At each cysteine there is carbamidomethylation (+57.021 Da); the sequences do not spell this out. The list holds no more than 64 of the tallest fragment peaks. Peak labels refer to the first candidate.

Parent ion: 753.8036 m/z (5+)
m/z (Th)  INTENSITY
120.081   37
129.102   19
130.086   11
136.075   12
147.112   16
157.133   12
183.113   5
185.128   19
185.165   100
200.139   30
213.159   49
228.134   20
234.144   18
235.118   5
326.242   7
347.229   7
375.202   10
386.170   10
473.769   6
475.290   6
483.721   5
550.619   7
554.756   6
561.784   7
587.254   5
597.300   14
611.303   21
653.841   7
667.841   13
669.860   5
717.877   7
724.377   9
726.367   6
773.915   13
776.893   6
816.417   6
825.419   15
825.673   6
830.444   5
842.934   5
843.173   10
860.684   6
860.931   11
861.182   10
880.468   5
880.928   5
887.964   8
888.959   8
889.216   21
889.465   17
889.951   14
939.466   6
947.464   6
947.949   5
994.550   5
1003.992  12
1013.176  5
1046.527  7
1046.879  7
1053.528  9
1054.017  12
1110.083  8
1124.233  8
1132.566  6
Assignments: {"y1 +K": 147.112, "y2 +S": 234.144, "y3 +L": 347.229, "y5 +GA": 475.290, "y9²⁺": 473.769, "y13²⁺": 726.367, "y14²⁺ +T": 776.893, "y15²⁺ +P": 825.419, "y15³⁺": 550.619, "y16²⁺ +E": 889.951, "y17²⁺ +D": 947.464, "y18²⁺ +L": 1003.992, "y19²⁺ +V": 1053.528, "y20²⁺ +I": 1110.083, "b2 +LV": 213.159, "b3 +L": 326.242, "b13²⁺": 773.915, "y1-H2O": 129.102, "y1-NH3": 130.086, "y13-NH3²⁺": 717.877, "y15-H2O²⁺": 816.417, "y16-H2O²⁺": 880.928, "a2": 185.165, "int LA-CO": 157.133, "int LA": 185.128, "int PH": 235.118, "Y immonium": 136.075}
Interpretation: LVLAACTWQRPHIIVLDEPTNYLDRDSLGALSK (0.90)
PTMs: only the fixed ones
Formula: C168H270N46O50S
Precursor mass error: +2.6 ppm
Source protein: Translation elongation factor EF-3 (DASC09_002270, A0AAV5QDZ7)
Position in protein: 907-939

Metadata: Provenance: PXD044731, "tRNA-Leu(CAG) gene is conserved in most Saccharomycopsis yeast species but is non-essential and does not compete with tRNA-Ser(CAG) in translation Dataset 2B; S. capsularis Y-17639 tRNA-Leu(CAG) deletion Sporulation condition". Sample origin: Saccharomycopsis capsularis. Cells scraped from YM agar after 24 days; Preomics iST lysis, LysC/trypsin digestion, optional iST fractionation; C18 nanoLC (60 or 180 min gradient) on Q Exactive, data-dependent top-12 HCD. The sample: strain: NRRL Y-17639; genotype: tRNA-Leu(CAG) deletion; material: cells; treatment: sporulation condition; medium: YM agar; time: 24 days at 25 °C. The digestion used trypsin. Precursors were fragmented using HCD; instrument: Q Exactive.